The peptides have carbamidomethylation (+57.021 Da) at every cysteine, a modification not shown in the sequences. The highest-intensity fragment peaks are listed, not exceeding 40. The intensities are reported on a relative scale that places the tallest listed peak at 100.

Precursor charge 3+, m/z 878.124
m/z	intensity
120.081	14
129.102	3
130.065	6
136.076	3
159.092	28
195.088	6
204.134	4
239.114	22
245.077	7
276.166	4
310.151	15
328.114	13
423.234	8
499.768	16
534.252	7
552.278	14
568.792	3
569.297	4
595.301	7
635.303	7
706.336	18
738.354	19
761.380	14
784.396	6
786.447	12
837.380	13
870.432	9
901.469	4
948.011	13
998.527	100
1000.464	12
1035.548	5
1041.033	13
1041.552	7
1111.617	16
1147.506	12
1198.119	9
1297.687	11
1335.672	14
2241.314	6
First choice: THALEWPSLTAQWLPDVTRPEGK (0.99)
Modifications: none; Molecular formula: C120H182N32O35; Intensity explained: 68%; Bonds covered: 12 of 22; From protein: Histone-binding protein RBBP4 (RBBP4, Q09028); Measured neutral mass: 2631.350 Da; Order not fixed by the main ion series: T1-H2, P7-T10, A11-Q12, V17-E21, G22-K23
Labelled peaks:
204.134  y2+ +GK
786.447  y7+
901.469  y8+ +D
998.527  y9+ +P
499.768  y9++
1111.617  y10+ +L
1297.687  y11+ +W
948.011  y17++
1041.033  y18++ +W
239.114  b2+ +TH
310.151  b3+ +A
423.234  b4+ +L
552.278  b5+ +E
738.354  b6+ +W
568.792  b10++
1335.672  b12+ +AQ
761.380  b13++ +W
129.102  y1-H2O+
569.297  y5-NH3+
595.301  b11-H2O++
159.092  imm. W

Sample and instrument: The sample was sourced from Homo sapiens. The spectra were recorded with HCD fragmentation.